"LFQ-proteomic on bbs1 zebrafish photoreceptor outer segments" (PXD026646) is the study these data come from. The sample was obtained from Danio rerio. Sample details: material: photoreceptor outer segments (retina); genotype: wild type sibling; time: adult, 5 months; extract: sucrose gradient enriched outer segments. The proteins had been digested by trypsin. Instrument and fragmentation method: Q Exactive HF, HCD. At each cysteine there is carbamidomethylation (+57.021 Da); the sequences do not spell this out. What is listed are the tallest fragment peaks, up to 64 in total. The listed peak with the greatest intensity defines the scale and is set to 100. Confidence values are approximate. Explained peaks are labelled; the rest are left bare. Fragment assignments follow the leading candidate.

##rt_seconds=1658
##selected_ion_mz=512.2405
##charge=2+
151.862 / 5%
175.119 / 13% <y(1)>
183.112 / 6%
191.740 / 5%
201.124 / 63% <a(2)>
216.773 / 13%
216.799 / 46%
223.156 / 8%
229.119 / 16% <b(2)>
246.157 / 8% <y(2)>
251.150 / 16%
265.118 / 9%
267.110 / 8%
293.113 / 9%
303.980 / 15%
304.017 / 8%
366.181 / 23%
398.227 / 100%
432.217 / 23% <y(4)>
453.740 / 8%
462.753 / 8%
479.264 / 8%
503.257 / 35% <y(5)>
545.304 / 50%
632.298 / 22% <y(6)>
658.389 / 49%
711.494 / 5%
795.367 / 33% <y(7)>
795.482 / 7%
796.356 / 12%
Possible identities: {"DIYEAGEAR": 0.99}
Modified residues: none; Chemical formula: C43H66N12O17; Cleavages seen: 6 of 8; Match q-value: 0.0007; Source protein: Annexin A4 isoform X1 (anxa4, A0AC58GJ28); Protein positions: 179-187; Species: Danio rerio